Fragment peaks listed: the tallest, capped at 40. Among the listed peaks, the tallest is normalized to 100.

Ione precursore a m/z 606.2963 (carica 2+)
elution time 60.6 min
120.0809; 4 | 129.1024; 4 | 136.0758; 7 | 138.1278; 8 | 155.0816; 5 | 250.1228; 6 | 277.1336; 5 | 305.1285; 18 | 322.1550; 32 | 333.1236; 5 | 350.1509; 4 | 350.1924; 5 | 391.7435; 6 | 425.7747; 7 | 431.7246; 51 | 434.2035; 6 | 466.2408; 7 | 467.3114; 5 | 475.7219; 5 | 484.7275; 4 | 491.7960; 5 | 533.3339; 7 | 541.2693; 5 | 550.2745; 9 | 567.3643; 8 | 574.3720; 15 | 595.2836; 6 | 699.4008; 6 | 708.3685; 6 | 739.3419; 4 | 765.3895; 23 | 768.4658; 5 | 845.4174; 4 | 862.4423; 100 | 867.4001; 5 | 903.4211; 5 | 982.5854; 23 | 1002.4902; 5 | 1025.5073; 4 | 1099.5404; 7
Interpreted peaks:
- 466.2408: y3 +QRY
- 595.2836: y4 +E
- 708.3685: y5 +L
- 765.3895: y6 +G
- 862.4423: y7 +P
- 431.7246: y7++
- 1025.5073: y8 +Y
- 350.1509: b2 +WY
- 845.4174: y7-NH3
- 322.1550: a2
- 155.0816: internal PG
- 136.0758: immonium Y
Peptide: WYPGLEQRY, 0.99
Modified residues: none
Elemental formula: C58H78N14O15
Mass error: +0.8 ppm
Intensity explained: 56%
Protein: Sodium/glucose cotransporter 4 (SLC5A9, Q2M3M2)
Location: 237-245
Residues the ladder does not order: Q7-Y9

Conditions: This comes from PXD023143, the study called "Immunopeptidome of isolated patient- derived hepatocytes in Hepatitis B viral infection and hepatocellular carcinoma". Biological source: Homo sapiens. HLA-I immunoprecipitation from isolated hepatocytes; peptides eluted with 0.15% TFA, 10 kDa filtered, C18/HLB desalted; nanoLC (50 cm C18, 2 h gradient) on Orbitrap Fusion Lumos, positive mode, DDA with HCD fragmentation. Sample details: extract: HLA-I bound peptides (immunoprecipitation). Proteolytic digestion was not part of the sample preparation. The spectra come from Orbitrap Fusion Lumos, and fragmentation was by HCD.